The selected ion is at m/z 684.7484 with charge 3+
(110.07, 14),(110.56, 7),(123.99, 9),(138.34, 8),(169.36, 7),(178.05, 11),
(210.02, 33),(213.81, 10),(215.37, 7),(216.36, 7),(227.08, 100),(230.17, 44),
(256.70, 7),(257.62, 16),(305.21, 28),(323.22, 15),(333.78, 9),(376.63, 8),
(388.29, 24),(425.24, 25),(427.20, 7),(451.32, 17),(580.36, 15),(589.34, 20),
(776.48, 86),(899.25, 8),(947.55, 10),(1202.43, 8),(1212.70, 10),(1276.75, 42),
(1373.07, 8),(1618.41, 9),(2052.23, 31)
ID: (tmtpro)-YYNK(tmtpro)VPVEK(tmtpro)
Confidence: almost certain, 98%
Elemental formula: C78[13C]21H157N15[15N]6O24
Monoisotopic mass: 2051.2237 Da
Error: -0.2 ppm
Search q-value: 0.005
Stretches of unproven order: Y1-K4, P6-V7
Explained peaks:
305.21: cleaved tag
425.24: int. VPVE
451.32: y1
580.36: y2
589.34: b4 2+
776.48: y4
1276.75: b5
2052.23: parent

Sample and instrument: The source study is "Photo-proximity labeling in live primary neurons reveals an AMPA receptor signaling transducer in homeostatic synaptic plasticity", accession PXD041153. This one is from Rattus norvegicus. Cleavage enzyme: trypsin. Acquisition was done on Orbitrap Exploris 480. The software merged each recognised isotope cluster into one peak at charge 1.